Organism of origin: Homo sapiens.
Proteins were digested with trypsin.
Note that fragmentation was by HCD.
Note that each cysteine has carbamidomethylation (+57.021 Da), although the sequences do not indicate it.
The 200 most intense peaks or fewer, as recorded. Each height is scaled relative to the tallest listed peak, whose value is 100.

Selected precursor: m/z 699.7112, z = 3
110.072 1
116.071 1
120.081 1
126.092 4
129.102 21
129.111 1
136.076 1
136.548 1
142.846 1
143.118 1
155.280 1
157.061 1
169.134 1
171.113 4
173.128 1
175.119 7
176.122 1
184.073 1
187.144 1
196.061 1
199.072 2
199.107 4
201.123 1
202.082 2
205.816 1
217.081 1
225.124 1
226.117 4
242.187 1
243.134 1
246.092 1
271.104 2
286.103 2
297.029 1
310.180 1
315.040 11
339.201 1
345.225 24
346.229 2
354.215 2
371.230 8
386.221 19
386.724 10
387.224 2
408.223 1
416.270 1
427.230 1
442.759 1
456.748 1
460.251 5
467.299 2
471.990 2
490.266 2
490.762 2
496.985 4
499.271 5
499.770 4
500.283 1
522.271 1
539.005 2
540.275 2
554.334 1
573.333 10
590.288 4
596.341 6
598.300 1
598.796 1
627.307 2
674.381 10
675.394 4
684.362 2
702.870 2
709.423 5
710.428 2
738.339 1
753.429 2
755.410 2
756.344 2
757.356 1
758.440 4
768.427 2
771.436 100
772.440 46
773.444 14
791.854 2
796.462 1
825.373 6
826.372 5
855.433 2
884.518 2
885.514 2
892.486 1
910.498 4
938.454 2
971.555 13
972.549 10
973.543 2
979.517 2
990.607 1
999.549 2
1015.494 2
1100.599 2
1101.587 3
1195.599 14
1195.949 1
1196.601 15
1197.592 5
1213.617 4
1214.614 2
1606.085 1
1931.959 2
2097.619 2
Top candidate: (ac)-SLKPGALSNSESIPTIDGLR
Match probability: 0.99
Modified residues: acetylation on the N-terminus; Molecular formula: C90H153N25O32; Monoisotopic mass: 2096.1113 Da; Error: +0.2 ppm; Protein's organism: Homo sapiens; Observed mass: 2096.112 Da; Order not shown by the fragments: S1-L2, P4-A6, G18-L19
Peaks accounted for: int GL-CO = 143.118 | int GL = 171.113 | int LS-CO = 173.128 | y1 = 175.119 | y1 13C = 176.122 | int SN-H2O = 184.073 | int SE-H2O = 199.072 | int PT = 199.107 | int LS = 201.123 | int SN = 202.082 | int SE = 217.081 | b2-H2O = 225.124 | int PGA = 226.117 | int LK = 242.187 | b2 = 243.134 | int PGAL = 339.201 | y3 = 345.225 | y3 13C = 346.229 | int KPGA = 354.215 | b3 = 371.230 | y7^2 = 386.221 | y7^2 13C = 386.724 | y7^2 13C2 = 387.224 | y8^2 = 442.759 | y4 = 460.251 | b10-H2O^2 = 490.266 | b10-NH3^2 = 490.762 | b10^2 = 499.271 | b10^2 13C = 499.770 | int PGALSN = 540.275 | y5 = 573.333 | b6 = 596.341 | b12-H2O^2 = 598.300 | b12-H2O^2 13C = 598.796 | y6 = 674.381 | b7 = 709.423 | b7 13C = 710.428 | y7-H2O = 753.429 | y7 = 771.436 | y7 13C = 772.440 | y7 13C2 = 773.444 | b8 = 796.462 | y17-NH3^2 = 855.433 | y8 = 884.518 | y8 13C = 885.514 | b9-H2O = 892.486 | b9 = 910.498 | y9 = 971.555 | b10-H2O = 979.517 | y10 = 1100.599 | b12-H2O = 1195.599 | b12-H2O 13C = 1196.601 | b12 = 1213.617 | b12 13C = 1214.614